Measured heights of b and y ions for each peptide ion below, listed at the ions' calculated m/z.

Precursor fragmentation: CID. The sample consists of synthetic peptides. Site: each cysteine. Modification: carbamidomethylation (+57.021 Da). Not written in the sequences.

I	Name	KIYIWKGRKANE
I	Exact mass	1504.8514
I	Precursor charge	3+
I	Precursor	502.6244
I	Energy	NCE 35
m/z,intensity,assignment
1045.630,2,b8
988.532,8,y8
889.529,1,b7
832.508,4,b6
802.453,14,y7
704.413,12,b5
689.385,999,y11++
674.358,56,y6
632.844,562,y10++
622.885,20,b10++
617.337,11,y5
587.366,12,b9++
551.312,84,y9++
523.319,1,b8++
518.334,5,b4
494.770,56,y8++
461.235,10,y4
416.758,4,b6++
405.250,3,b3
401.730,22,y7++
352.710,6,b5++
337.683,27,y6++
333.140,4,y3
262.103,4,y2
242.186,9,b2
231.121,1,y4++
203.128,1,b3++
148.060,7,y1

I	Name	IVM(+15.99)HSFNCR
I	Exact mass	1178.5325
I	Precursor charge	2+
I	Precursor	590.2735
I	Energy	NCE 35
m/z,intensity,assignment
1005.428,21,b8
967.387,160,y7
845.397,27,b7
820.352,654,y6
731.354,34,b6
683.293,535,y5
596.261,135,y4
584.286,66,b5
533.732,303,y8++
503.218,17,b8++
497.254,99,b4
484.197,999,y7++
449.193,101,y3
423.202,4,b7++
410.680,148,y6++
366.181,3,b6++
360.195,164,b3
342.150,8,y5++
335.150,36,y2
298.634,3,y4++
213.160,69,b2
175.119,15,y1

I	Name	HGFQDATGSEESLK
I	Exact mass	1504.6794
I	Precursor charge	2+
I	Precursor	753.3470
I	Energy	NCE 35
m/z,intensity,assignment
1368.628,693,y13
1359.581,259,b13
1311.606,908,y12
1246.497,197,b12
1164.538,475,y11
1159.465,341,b11
1036.479,560,y10
1030.422,289,b10
921.452,999,y9
901.380,111,b9
850.415,552,y8
814.348,114,b8
757.326,62,b7
749.368,10,y7
692.346,106,y6
680.294,15,b13++
656.307,298,y12++
656.279,298,b6
623.752,49,b12++
605.314,125,y5
585.242,778,b5
582.773,37,y11++
580.236,50,b11++
515.715,28,b10++
476.271,214,y4
470.215,199,b4
451.194,14,b9++
407.678,20,b8++
379.167,8,b7++
375.187,4,y7++
347.229,203,y3
342.156,172,b3
260.197,39,y2

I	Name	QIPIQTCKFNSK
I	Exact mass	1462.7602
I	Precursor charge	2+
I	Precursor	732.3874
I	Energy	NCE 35
m/z,intensity,assignment
1335.709,5,y11
1317.662,13,b11
1230.630,8,b10
1222.625,247,y10
1125.572,15,y9
1116.587,9,b9
1012.488,39,y8
969.519,6,b8
884.429,60,y7
841.424,6,b7
783.382,27,y6
681.393,21,b6
668.358,113,y11++
659.335,74,b11++
623.351,21,y5
611.816,999,y10++
580.345,13,b5
563.290,12,y9++
506.748,24,y8++
495.256,28,y4
485.263,4,b8++
452.287,14,b4
442.718,9,y7++
392.195,2,y6++
348.188,19,y3
339.203,32,b3
242.150,21,b2
234.145,12,y2

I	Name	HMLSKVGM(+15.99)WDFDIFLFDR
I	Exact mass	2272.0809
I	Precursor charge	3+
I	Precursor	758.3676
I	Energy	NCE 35
m/z,intensity,assignment
1891.905,1,y15
1723.797,1,b14
1676.778,11,y13
1577.709,20,y12
1576.729,2,b13
1520.688,1,y11
1463.645,5,b12
1373.652,42,y10
1348.618,4,b11
1201.549,18,b10
1187.573,98,y9
1086.522,25,b9
1072.546,249,y8
1068.518,580,y17++
1049.992,135,b17++
1002.998,999,y16++
992.478,105,b16++
946.456,217,y15++
925.478,138,y7
918.944,44,b15++
902.940,42,y14++
900.443,41,b8
862.402,78,b14++
838.893,13,y13++
810.451,354,y6
789.358,81,y12++
788.868,61,b13++
753.408,1,b7
732.326,251,b12++
697.367,264,y5
696.386,64,b6
687.330,52,y10++
601.278,124,b10++
597.318,37,b5
594.290,66,y9++
550.298,117,y4
469.223,27,b4
463.243,18,y7++
437.214,84,y3
382.191,41,b3
377.207,12,b7++
349.187,12,y5++
348.697,7,b6++
299.163,11,b5++
290.146,27,y2
275.653,8,y4++
269.107,148,b2
235.115,5,b4++
219.111,3,y3++

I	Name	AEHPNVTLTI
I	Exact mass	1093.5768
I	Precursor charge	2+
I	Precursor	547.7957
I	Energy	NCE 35
m/z,intensity,assignment
963.489,295,b9
894.504,3,y8
862.442,660,b8
757.445,27,y7
749.358,102,b7
660.393,1,y6
648.310,170,b6
549.242,1,b5
512.277,7,y9++
482.248,999,b9++
447.281,78,y4
435.199,10,b4
431.725,68,b8++
375.182,3,b7++
346.234,40,y3
338.146,27,b3
324.659,1,b6++
275.124,1,b5++
233.150,351,y2
201.087,5,b2

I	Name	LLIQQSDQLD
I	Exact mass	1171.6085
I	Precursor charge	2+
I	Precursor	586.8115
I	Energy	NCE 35
m/z,intensity,assignment
1039.578,94,b9
946.448,12,y8
926.494,999,b8
833.364,345,y7
798.436,119,b7
705.305,243,y6
683.409,193,b6
596.377,184,b5
577.246,912,y5
490.214,176,y4
468.318,423,b4
375.187,109,y3
340.259,151,b3
247.129,167,y2
227.175,108,b2

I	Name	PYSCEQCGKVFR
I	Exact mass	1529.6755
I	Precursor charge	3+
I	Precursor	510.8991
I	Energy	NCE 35
m/z,intensity,assignment
1209.503,1,b10
1183.535,1,y9
1110.434,1,b9
1023.504,6,y8
982.339,2,b8
925.318,2,b7
894.461,10,y7
766.403,28,y6
765.287,10,b6
717.319,390,y11++
678.789,3,b11++
637.229,161,b5
635.787,999,y10++
606.372,32,y5
605.255,4,b10++
592.271,49,y9++
555.721,1,b9++
549.351,9,y4
447.734,33,y7++
421.256,44,y3
383.705,18,y6++
348.155,17,b3
322.187,18,y2
303.690,4,y5++
275.179,1,y4++
261.123,67,b2
211.132,1,y3++
175.119,8,y1

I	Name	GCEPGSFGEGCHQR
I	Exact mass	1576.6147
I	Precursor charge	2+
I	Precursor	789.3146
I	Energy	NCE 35
m/z,intensity,assignment
1403.510,23,b13
1360.570,8,y12
1275.452,40,b12
1231.527,172,y11
1138.393,19,b11
1134.474,36,y10
1077.453,40,y9
990.421,90,y8
978.362,7,b10
921.341,44,b9
843.353,175,y7
760.804,27,y13++
735.277,90,b7
702.259,4,b13++
680.789,55,y12++
657.289,139,y5
638.229,2,b12++
616.267,999,y11++
600.267,31,y4
588.208,21,b6
539.230,16,y9++
501.176,14,b5
444.155,4,b4
440.236,28,y3
422.180,4,y7++
347.102,16,b3
303.178,28,y2

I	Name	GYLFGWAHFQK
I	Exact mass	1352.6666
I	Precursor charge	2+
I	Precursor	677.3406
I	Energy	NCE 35
m/z,intensity,assignment
1207.568,195,b10
1133.589,91,y9
1079.510,166,b9
1020.505,627,y8
932.441,229,b8
873.437,999,y7
816.415,286,y6
795.382,99,b7
724.345,75,b6
648.830,64,y10++
630.336,376,y5
604.288,19,b10++
567.298,539,y9++
559.299,314,y4
540.259,12,b9++
538.266,49,b5
510.756,471,y8++
481.245,34,b4
437.222,57,y7++
422.240,193,y3
408.711,15,y6++
334.176,203,b3
315.672,2,y5++
275.171,42,y2
221.092,95,b2